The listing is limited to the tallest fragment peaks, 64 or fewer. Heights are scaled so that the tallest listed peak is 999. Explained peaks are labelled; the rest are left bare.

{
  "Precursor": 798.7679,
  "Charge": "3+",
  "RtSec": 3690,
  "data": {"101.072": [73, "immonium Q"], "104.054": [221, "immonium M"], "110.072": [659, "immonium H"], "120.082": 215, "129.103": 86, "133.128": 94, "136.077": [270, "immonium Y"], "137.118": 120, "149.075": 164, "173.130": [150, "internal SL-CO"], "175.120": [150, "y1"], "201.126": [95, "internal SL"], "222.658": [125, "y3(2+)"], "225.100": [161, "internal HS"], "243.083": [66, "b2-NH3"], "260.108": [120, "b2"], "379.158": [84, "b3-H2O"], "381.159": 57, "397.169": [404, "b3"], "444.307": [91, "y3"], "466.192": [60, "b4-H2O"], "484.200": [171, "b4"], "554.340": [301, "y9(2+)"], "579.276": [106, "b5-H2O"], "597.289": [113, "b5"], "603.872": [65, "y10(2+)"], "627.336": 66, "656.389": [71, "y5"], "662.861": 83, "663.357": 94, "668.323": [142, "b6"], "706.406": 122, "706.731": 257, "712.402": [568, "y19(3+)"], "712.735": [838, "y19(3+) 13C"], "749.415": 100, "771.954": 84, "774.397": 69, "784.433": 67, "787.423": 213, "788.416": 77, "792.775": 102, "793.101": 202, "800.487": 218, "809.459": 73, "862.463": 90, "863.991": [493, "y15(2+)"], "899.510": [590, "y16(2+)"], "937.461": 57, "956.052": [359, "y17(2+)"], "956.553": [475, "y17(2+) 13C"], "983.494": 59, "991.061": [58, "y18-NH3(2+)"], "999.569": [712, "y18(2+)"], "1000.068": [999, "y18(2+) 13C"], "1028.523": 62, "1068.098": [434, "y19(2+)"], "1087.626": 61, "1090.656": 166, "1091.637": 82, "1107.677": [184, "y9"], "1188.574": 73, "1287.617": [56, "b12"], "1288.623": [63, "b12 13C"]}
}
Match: MQHSLAGQTYAVPLIQPDLRR (secure, 99%)
PTMs: none; Theoretical neutral mass: 2393.2638 Da; Mass error: +7.5 ppm; Share of listed intensity explained: 75%; Cleavages seen: 10 of 20; Observed mass: 2393.282 Da; Stretches of unproven order: M1-Q2, G7-A11, P13-Q16, P17-D18, L19-R20

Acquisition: Taxonomy: Homo sapiens. Experimental condition: extract: whole proteome; method: triplex SILAC (light/medium/heavy), basic reversed-phase fractionation, Q Exactive; silac mix: light DMSO, medium lenalidomide 1 uM, heavy lenalidomide 10 uM; fraction: 19. The digest was prepared with trypsin. The fragmentation method was HCD.